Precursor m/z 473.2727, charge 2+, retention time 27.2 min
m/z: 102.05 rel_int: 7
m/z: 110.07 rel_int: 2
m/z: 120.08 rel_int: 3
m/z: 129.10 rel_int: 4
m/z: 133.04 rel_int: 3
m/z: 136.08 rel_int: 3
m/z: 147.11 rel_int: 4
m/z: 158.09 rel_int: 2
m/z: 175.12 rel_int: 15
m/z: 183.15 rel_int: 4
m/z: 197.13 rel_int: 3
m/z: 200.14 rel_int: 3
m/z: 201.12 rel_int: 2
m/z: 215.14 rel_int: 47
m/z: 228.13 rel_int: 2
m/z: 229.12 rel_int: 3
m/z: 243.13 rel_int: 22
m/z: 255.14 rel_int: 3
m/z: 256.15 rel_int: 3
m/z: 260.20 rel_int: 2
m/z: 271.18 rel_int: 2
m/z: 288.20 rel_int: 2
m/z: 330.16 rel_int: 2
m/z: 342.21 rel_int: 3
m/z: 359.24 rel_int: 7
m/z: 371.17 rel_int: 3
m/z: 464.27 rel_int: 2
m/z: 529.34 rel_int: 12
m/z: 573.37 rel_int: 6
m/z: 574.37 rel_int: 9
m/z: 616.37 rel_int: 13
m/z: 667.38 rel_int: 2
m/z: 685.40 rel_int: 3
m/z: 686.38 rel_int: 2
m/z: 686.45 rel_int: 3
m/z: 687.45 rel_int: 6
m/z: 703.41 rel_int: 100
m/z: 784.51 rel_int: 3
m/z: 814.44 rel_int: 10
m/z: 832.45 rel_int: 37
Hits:
* IESSGLALR	0.99
PTMs: none
Error: +1.9 ppm
Backbone bonds with an ion: 7 of 8
Protein match: Guanylate cyclase (LOC116296150, A0A6P8HXB2)
Assigned peaks: {"175.12": "y1", "288.20": "y2", "359.24": "y3", "529.34": "y5", "616.37": "y6", "703.41": "y7", "832.45": "y8", "243.13": "b2", "330.16": "b3", "158.09": "y1-NH3", "271.18": "y2-NH3", "342.21": "y3-NH3", "685.40": "y7-H2O", "686.38": "y7-NH3", "814.44": "y8-H2O", "215.14": "a2", "464.27": "parent-H2O^2+", "102.05": "Imm-E"}

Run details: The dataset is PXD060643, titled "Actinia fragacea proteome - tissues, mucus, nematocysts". Species sampled: Actinia fragacea. Recorded for this sample: extract: SDT buffer protein extract, trypsin digest. Proteins were cut into peptides with trypsin. The data come from Q Exactive HF.